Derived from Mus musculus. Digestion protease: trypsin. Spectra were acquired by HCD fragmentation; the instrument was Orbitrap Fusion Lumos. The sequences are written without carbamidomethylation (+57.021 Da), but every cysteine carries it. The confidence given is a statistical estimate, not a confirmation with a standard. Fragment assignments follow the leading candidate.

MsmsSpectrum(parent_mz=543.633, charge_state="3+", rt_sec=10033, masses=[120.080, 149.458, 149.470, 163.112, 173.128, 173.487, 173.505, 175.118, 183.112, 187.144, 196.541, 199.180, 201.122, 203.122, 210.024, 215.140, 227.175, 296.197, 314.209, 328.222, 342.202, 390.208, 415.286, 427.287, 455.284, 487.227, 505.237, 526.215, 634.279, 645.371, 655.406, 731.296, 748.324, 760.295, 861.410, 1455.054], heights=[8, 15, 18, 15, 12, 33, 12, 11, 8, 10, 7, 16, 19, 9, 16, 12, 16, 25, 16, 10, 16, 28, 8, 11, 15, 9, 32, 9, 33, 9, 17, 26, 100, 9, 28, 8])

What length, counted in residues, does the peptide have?
It contains 14 residues.

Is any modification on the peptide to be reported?
No, nothing to report.

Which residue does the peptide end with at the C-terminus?
R, that is, arginine.

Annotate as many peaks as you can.
y1 = 175.118, y3 = 390.208, y4 = 505.237, y5 = 634.279, y6 = 748.324, y7 = 861.410, b2 = 201.122, b3 = 314.209, b4 = 427.287, b6 = 655.406, y4-H2O = 487.227, y6-NH3 = 731.296, b2-H2O = 183.112, b3-H2O = 296.197, a2 = 173.128, internal-TI-CO = 187.144, internal-IL-CO = 199.180, internal-TI = 215.140, internal-IL = 227.175, internal-TIL = 328.222, internal-LLD = 342.202, internal-ILLD = 455.284

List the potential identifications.
VTILLDLLNEDNTR
Assignment confidence: 99%